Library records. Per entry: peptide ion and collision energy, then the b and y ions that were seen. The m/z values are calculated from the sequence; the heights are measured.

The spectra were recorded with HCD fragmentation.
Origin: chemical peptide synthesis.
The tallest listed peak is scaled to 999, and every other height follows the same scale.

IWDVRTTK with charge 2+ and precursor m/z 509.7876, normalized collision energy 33
- 670.367=999 "b5"
- 147.113=969 "y1"
- 248.160=879 "y2"
- 771.415=769 "b6"
- 872.462=370 "b7"
- 349.208=330 "y3"
- 386.211=50 "b6 2+"

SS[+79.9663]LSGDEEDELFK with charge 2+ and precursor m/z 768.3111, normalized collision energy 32
- 1168.500=999 "y10"
- 1081.468=450 "y9"
- 909.420=180 "y7"
- 294.181=150 "y2"
- 147.113=130 "y1"
- 368.122=120 "b3"
- 1024.447=120 "y8"
- 536.308=110 "y4"
- 780.377=100 "y6"
- 651.335=80 "y5"
- 407.265=70 "y3"
- 255.038=60 "b2"
- 1281.584=30 "y11"

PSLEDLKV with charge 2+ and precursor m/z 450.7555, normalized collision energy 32
- 542.246=999 "b5"
- 246.181=649 "y2"
- 803.451=619 "y7"
- 185.092=549 "b2"
- 359.265=390 "y3"
- 427.219=320 "b4"
- 716.419=270 "y6"
- 603.335=170 "y5"
- 298.176=150 "b3"
- 118.086=140 "y1"
- 474.292=130 "y4"
- 655.330=130 "b6"
- 783.425=30 "b7"